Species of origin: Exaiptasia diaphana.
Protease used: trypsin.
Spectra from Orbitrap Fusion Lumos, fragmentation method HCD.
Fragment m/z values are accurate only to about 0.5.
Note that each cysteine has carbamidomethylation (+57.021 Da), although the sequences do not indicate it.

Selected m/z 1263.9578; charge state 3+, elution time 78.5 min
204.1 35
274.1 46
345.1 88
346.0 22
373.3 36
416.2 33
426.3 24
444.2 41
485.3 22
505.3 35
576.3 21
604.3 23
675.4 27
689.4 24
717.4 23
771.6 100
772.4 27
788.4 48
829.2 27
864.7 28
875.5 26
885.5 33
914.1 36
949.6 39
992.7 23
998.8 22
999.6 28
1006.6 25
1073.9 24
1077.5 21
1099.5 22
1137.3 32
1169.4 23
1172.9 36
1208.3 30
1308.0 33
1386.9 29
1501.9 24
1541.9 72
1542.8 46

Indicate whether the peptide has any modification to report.
No modifications to list.

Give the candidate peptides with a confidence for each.
ASDAVCALTESAAQAAYLVAVADPSSTAGRPGLIDQDK
Probability correct: 99%

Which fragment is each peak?
y15 2+ = 771.6; b4 = 345.1; y15 = 1541.9; b8 or y7 = 788.4; y15 isotope = 1542.8; b3 = 274.1; b5 = 444.2; y19 2+ = 949.6; y18 2+ = 914.1; y23 2+ = 1172.9; y4 = 505.3; y8 = 885.5; y26 2+ = 1308.0; a5 = 416.2; y22 2+ = 1137.3; y24 2+ or b25-H2O 2+ = 1208.3; y28 2+ = 1386.9; y17 2+ = 864.7; b7 = 675.4; y16 2+ = 829.2; b5-H2O = 426.3; y30 2+ or b31 2+ = 1501.9; b6 = 604.3; y20 2+ = 998.8; a11 = 1077.5; a6 = 576.3

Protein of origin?
Talin (A0A913YQ65), residues 1451 to 1488.

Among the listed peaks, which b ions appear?
b3, b4, b5, b6 and b7.

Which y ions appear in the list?
y4, y8, y15, y16, y17, y18, y19, y20, y22, y23, y26 and y28.